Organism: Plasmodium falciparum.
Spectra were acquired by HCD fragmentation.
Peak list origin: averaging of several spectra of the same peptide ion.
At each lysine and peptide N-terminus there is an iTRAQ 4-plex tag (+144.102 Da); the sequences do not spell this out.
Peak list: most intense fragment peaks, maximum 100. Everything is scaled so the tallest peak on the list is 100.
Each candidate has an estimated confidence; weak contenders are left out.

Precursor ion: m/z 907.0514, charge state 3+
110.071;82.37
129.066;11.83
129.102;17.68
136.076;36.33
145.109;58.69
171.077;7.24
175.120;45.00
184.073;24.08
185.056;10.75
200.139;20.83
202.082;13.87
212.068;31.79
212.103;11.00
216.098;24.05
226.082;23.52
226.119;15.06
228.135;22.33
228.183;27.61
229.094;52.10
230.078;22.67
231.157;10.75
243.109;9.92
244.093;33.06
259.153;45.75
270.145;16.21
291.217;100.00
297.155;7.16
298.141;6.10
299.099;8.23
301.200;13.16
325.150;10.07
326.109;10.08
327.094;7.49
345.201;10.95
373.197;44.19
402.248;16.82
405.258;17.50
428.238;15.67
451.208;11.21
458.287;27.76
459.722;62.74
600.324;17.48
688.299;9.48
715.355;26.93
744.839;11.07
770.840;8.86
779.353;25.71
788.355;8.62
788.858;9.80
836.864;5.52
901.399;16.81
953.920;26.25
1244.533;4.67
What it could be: {"NNLNDSFDS[Phospho]LNNNDNNNMNRR": 0.80, "NNLNDS[Phospho]FDSLNNNDNNNMNRR": 0.20}
The fragments leave the site open.
Assignments, assuming the first: 175.120 -> y1+; 459.722 -> y7++; 688.299 -> y11++; 744.839 -> y12++; 259.153 -> b1+; 373.197 -> b2+; 600.324 -> b4+; 715.355 -> b5+; 428.238 -> y3-NH3+; 451.208 -> y7-NH3++; 1244.533 -> y10-NH3+; 779.353 -> y13-H3PO4++; 836.864 -> y14-H3PO4++; 953.920 -> y16-H3PO4++; 231.157 -> a1+; 345.201 -> a2+; 458.287 -> a3+; 145.109 -> intact tag